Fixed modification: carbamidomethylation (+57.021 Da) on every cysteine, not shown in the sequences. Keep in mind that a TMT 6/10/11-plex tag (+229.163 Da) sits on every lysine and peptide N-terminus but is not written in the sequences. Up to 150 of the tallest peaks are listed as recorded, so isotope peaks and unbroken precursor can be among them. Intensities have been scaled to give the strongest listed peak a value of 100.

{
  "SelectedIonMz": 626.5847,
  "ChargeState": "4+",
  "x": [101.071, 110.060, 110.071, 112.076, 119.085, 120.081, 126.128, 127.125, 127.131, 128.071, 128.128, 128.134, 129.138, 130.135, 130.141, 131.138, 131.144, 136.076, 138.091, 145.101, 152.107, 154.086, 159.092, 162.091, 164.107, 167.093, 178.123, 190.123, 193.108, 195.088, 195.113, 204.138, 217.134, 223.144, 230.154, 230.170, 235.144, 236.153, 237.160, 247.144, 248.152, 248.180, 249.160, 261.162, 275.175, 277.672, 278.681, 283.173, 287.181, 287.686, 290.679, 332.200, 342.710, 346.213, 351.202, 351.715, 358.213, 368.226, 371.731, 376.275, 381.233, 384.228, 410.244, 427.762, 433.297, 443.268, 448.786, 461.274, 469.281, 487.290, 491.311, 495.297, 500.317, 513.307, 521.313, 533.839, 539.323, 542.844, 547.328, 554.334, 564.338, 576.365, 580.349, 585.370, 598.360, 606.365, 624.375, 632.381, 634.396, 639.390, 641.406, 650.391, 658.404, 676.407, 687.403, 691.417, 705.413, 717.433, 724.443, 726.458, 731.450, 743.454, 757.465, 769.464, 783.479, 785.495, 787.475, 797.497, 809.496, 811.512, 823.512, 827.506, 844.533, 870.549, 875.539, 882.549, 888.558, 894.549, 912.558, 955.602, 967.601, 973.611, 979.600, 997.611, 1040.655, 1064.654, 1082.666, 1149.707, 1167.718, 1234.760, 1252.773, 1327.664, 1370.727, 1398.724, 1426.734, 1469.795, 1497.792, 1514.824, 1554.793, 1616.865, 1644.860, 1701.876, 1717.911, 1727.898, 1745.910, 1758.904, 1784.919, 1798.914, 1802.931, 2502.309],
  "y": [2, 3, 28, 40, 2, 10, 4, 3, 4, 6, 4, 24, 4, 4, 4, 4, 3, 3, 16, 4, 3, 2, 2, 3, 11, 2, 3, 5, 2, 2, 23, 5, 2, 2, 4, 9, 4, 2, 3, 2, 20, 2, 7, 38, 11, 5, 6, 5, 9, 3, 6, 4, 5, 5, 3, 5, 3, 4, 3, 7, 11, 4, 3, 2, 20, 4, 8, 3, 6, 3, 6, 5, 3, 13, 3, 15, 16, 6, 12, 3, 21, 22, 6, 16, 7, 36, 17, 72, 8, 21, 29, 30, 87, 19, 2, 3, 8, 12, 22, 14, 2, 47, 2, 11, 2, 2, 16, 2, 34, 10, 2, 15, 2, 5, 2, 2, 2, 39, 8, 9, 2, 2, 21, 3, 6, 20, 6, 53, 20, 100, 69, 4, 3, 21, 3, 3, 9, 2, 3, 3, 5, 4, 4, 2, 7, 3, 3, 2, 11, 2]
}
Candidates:
1. FLSQPFQVAEVFTGHMGK and a sodium ion in place of a proton (+21.982 Da), position not fixed by the fragments | 0.40
2. something else | 0.60
Annotation: 110.071 imm(H) | 128.134 reporter ion | 1398.724 b10 | 564.338 y3 | 433.297 y2 | 1802.931 b14 | 120.081 imm(F) | 230.170 tag ion | 1497.792 b11 | 705.413 b4 | 376.275 y1 | 1745.910 b13 | 1644.860 b12 | 128.128 reporter ion | 129.138 reporter ion | 127.131 reporter ion | 130.141 reporter ion | 1717.911 a13 | 126.128 reporter ion | 1327.664 y10 | 130.135 reporter ion | 131.138 reporter ion | 1370.727 a10 | 351.202 y4^2 | 131.144 reporter ion | 1426.734 y11 | 1784.919 b14-18 | 1554.793 y12 | 127.125 reporter ion | 1616.865 a12 | 1469.795 a11 | 101.071 imm(Q) | 687.403 b4-18 | 1727.898 b13-18 | 1798.914 y14

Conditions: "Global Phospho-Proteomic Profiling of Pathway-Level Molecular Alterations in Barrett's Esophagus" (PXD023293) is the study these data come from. Sample organism: Homo sapiens. Experimental condition: material: esophageal biopsy; multiplexed: Barrett's esophagus, paired adjacent normal and non-Barrett's control biopsies. The proteins had been digested by trypsin. Mass spectrometer used: Q Exactive HF-X. Multiply charged fragments may be listed at their singly charged m/z, since the data were charge-deconvoluted.